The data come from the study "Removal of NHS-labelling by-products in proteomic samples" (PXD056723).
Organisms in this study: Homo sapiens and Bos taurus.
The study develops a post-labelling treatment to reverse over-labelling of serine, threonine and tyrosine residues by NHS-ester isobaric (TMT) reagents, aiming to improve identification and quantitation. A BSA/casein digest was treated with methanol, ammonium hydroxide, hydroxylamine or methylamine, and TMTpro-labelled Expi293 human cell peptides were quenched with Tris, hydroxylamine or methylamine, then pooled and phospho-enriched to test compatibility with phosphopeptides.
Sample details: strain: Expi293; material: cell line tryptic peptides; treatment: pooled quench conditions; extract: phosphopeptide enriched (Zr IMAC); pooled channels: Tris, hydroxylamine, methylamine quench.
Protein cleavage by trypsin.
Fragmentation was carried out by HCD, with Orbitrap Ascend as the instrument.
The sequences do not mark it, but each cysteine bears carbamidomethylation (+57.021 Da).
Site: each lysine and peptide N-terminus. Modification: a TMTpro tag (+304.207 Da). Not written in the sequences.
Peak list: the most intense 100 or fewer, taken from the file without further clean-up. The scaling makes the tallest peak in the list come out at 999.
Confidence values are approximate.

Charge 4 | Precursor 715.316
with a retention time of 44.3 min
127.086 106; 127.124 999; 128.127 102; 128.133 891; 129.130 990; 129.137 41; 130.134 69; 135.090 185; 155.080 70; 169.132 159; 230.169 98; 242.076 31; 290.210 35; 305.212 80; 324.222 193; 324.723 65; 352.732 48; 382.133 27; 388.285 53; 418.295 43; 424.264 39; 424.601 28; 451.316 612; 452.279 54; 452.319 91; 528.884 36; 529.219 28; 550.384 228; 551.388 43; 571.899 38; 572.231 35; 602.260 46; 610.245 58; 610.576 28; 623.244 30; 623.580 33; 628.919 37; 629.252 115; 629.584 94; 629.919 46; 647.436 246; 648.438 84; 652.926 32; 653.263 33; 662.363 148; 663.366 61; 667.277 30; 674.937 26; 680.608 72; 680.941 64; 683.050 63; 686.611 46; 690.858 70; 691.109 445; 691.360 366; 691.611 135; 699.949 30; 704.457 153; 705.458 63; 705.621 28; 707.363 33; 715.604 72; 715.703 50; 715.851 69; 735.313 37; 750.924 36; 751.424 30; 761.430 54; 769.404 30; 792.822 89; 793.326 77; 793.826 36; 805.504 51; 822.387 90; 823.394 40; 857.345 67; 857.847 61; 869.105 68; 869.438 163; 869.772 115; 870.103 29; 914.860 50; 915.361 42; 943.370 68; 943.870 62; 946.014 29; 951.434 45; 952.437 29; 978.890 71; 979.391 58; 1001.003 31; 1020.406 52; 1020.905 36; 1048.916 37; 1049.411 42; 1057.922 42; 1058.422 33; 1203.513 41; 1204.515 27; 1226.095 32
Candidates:
* FAS(+79.97)DDEHDEHDENGATGPVK - 0.99
Modified residues: phosphorylation on S3
Elemental formula: C105[13C]14H179N28[15N]4O47P
Monoisotopic mass: 2857.2689 Da
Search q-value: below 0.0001
From protein: Lupus La protein (SSB, P05455)
Location: 364-383
Protein's organism: Homo sapiens
Stretches of unproven order: A2-A15
Fragment annotation: 127.124 = tag reporter, 129.130 = tag reporter, 128.133 = tag reporter, 451.316 = y1, 647.436 = y3, 550.384 = y2, 324.222 = y3²⁺, 704.457 = y4, 128.127 = tag reporter, 452.319 = y1 iso1, 822.387 = b5-H3PO4, 792.822 = b11-H3PO4²⁺, 648.438 = y3 iso1, 305.212 = tag ion, 793.326 = b11-H3PO4²⁺ iso1, 130.134 = tag reporter, 857.345 = b12-H3PO4²⁺, 324.723 = y3²⁺ iso1, 705.458 = y4 iso1, 857.847 = b12-H3PO4²⁺ iso1, 452.279 = b1, 805.504 = y5, 352.732 = y4²⁺, 602.260 = b8-H3PO4²⁺, 951.434 = b6-H3PO4, 551.388 = y2 iso1, 129.137 = tag reporter, 1203.513 = b8-H3PO4, 823.394 = b5-H3PO4 iso1, 735.313 = b10-H3PO4²⁺, 793.826 = b11-H3PO4²⁺ iso2, 707.363 = b4-H3PO4, 952.437 = b6-H3PO4 iso1, 1204.515 = b8-H3PO4 iso1, 382.133 = int DEH